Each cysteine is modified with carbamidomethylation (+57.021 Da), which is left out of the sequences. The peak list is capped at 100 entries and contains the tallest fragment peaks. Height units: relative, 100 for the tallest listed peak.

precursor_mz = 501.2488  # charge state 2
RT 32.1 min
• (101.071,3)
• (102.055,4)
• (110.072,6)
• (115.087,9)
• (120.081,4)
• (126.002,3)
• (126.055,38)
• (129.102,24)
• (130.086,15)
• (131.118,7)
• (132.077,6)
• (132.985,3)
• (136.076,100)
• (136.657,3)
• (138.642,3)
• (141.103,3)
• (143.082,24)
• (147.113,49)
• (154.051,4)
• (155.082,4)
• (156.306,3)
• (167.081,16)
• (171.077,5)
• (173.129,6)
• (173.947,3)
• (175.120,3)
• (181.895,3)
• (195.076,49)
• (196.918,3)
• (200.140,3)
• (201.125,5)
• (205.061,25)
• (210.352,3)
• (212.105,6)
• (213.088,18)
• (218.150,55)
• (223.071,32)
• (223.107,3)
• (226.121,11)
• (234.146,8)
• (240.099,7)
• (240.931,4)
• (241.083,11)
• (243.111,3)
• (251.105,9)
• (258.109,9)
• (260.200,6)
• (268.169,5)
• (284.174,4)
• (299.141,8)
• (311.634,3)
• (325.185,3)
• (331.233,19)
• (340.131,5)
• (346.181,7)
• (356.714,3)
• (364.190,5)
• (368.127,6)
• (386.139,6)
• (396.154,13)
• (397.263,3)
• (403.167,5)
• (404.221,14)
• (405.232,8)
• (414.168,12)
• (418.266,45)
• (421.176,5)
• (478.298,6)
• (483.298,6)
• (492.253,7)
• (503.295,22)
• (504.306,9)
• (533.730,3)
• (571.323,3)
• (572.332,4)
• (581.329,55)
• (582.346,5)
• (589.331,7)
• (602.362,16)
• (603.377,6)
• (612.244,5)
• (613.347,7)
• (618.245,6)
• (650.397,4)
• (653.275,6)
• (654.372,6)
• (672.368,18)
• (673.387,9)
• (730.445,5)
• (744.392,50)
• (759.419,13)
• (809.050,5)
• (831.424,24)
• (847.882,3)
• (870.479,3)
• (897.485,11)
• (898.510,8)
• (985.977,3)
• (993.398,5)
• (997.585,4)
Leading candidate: (+42.01)-QSYYSIAK, probability 99%
Chemical formula: C46H68N10O15 | Calculated mass: 1000.4866 Da | Precursor error: -3.5 ppm | Protein: Cullin-associated NEDD8-dissociated protein 1 (CAND1, Q86VP6) | Position in protein: 794-801 | Order taken from the database: none
Ions assigned: immonium Y 136.08 | y2 218.15 | y5 581.33 | y6 744.39 | y1 147.11 | y4 418.27 | y1-H2O 129.10 | y7 831.42 | a1 143.08 | y3 331.23 | y1-NH3 130.09 | internal SYY-H2O 396.15 | internal SYY 414.17 | b2-NH3 241.08 | b2 258.11 | internal SY 251.11 | b2-H2O 240.10 | b3 421.18 | y6-NH3²⁺ 364.19 | b1 171.08 | y2-NH3 201.13 | immonium Q 101.07 | internal SY-CO 223.11 | y2-H2O 200.14

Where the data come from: The biological source of the sample is Homo sapiens. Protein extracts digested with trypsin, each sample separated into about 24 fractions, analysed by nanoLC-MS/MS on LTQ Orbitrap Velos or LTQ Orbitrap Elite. The sample was digested using trypsin. Fragmentation: HCD.